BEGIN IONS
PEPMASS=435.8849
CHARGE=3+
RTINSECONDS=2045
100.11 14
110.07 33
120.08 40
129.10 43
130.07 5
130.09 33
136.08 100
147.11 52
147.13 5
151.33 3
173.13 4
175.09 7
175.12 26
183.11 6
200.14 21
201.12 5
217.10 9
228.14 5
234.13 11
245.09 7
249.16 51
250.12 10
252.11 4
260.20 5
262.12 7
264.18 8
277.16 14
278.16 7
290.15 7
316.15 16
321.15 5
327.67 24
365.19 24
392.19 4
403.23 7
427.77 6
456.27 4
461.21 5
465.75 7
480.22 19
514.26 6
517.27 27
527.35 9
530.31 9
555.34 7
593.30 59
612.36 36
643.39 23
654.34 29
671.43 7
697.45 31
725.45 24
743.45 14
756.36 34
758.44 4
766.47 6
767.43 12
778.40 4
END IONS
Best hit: NFNYIHNLDR [0.99]
Formula: C58H84N18O17 | Theoretical neutral mass: 1304.6262 Da | Precursor error: +5.1 ppm | Share of listed intensity explained: 33% | Cleavages seen: 7 of 9 | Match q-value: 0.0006 | Protein match: Cytochrome b translational activator protein CBS1, mitochondrial (CBS1, P14066) | Organism: Saccharomyces cerevisiae | Measured neutral mass: 1304.633 Da | Order taken from the database: N1-F2, Y4-I5
Peak assignments: y1 = 175.12; y2 = 290.15; y3 = 403.23; y4 = 517.27; y5 = 654.34; y5^2+ = 327.67; y7^2+ = 465.75; b2 = 262.12; y8-17^2+ = 514.26; b2-17 = 245.09; a2 = 234.13; immonium H = 110.07; immonium F = 120.08; immonium Y = 136.08

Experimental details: The sample under study is from Saccharomyces cerevisiae. Sample details: material: mitochondria; genotype: wild type; method: Orbitrap Exploris 480, DDA positive mode. Peptides were produced with trypsin as the protease. For these spectra the fragmentation method was HCD.